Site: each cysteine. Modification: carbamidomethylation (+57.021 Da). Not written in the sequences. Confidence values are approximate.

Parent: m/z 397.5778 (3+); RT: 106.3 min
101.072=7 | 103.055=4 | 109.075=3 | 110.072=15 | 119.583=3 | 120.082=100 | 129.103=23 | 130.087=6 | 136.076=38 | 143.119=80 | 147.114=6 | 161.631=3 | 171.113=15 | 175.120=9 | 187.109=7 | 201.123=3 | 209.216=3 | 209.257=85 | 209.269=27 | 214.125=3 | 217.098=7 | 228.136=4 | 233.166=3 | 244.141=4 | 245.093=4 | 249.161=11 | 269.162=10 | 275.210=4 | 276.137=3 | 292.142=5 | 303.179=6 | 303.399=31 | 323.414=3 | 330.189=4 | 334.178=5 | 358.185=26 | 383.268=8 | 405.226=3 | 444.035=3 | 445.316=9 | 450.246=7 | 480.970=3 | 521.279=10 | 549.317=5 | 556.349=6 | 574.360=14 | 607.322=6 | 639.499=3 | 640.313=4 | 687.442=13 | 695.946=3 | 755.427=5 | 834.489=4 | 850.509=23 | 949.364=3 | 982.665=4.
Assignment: GLGIYLEGLKK
ID confidence: confident, 99%
Mods: none; Chemical formula: C56H95N13O15; Calculated monoisotopic mass: 1189.7071 Da; Error: +3.8 ppm; Intensity explained: 35%; Bond coverage: 8 of 10; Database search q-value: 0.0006; Protein match: Enoyl-CoA delta isomerase 1, mitochondrial (Dmel\CG4598, Q9VL68); Protein positions: 266-276; Species: Drosophila melanogaster
Explained peaks:
143.119,a2
136.076,Y immonium
850.509,y7
129.103,y1-H2O
171.113,b2
574.360,y5
687.442,y6
445.316,y4
556.349,y5-H2O
147.114,y1
130.087,y1-NH3
334.178,GIY internal
275.210,y2
228.136,b3

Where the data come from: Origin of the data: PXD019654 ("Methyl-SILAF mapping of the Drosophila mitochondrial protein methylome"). Organism(s): Drosophila melanogaster. Digestion enzyme: trypsin. Peptides were fragmented with HCD.